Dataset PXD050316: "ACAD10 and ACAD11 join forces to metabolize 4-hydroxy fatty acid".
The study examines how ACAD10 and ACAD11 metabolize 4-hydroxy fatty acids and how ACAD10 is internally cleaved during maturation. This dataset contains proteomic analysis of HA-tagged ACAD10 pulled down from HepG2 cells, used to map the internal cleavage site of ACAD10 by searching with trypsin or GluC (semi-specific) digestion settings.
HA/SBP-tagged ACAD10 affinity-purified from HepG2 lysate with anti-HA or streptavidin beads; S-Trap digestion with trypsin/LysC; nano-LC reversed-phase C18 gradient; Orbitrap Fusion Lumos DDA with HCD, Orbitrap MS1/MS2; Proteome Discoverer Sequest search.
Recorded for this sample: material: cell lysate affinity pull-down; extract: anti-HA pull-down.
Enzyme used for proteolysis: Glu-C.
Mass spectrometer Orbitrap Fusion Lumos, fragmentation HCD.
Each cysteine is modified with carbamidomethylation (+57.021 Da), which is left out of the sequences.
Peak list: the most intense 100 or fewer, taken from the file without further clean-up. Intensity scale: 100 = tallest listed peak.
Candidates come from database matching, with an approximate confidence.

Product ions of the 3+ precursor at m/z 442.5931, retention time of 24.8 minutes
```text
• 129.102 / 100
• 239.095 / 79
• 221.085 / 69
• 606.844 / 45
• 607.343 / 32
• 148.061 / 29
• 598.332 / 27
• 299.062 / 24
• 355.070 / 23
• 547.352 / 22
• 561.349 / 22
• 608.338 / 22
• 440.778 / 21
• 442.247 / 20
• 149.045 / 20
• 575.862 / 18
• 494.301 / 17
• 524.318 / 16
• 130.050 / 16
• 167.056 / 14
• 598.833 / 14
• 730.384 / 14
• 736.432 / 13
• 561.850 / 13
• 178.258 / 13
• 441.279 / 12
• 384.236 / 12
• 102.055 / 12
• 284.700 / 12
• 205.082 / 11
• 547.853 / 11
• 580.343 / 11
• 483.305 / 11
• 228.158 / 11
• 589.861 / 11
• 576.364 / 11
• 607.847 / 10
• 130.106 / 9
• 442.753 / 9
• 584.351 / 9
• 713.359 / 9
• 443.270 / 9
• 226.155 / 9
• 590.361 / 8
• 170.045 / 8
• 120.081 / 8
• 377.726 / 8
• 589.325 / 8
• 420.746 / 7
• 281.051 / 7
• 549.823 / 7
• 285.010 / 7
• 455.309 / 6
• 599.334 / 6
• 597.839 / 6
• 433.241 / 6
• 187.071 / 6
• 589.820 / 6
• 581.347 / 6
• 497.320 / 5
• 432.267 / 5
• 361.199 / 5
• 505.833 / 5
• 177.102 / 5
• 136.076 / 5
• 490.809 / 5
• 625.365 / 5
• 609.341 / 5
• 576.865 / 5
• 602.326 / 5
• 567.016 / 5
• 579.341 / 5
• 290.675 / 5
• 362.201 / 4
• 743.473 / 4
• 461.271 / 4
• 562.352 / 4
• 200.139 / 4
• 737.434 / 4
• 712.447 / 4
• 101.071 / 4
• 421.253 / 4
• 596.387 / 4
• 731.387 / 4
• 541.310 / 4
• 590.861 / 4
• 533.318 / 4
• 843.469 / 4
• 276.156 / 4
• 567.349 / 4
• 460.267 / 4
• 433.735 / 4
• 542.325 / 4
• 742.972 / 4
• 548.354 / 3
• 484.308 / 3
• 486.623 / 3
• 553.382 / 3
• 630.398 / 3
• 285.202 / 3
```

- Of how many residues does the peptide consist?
  Its length is 11 residues.

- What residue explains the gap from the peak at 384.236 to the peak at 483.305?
  The match is valine (V): gap 99.069, residue mass 99.068.

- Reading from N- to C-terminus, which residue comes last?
  Glutamate (E)

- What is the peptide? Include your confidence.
  LNRVIQRLQGE
How sure: high

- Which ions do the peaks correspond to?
  m/z 101.071: Imm-Q
m/z 102.055: Imm-E
m/z 130.050: y1-H2O
m/z 148.061: y1
m/z 187.071: y2-H2O
m/z 200.139: a2
m/z 205.082: y2
m/z 384.236: b3
m/z 432.267: b7-NH3(2+)
m/z 440.778: b7(2+)
m/z 441.279: b7(2+) isotope
m/z 455.309: a4
m/z 483.305: b4
m/z 484.308: b4 isotope
m/z 497.320: b8(2+)
m/z 541.310: y9-NH3(2+)
m/z 549.823: y9(2+)
m/z 561.349: b9(2+)
m/z 561.850: b9(2+) isotope
m/z 562.352: b9(2+) 2nd isotope
m/z 589.861: b10(2+)
m/z 590.361: b10(2+) isotope
m/z 590.861: b10(2+) 2nd isotope
m/z 596.387: b5
m/z 597.839: y10-H2O(2+)
m/z 598.332: y10-NH3(2+)
m/z 598.833: y10-NH3(2+) isotope
m/z 599.334: y10-NH3(2+) 2nd isotope
m/z 602.326: y5
m/z 606.844: y10(2+)
m/z 607.343: y10(2+) isotope
m/z 607.847: y10(2+) 2nd isotope
m/z 713.359: y6-NH3
m/z 730.384: y6
m/z 731.387: y6 isotope
m/z 843.469: y7

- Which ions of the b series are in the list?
  b3, b4, b5, b7, b8, b9 and b10.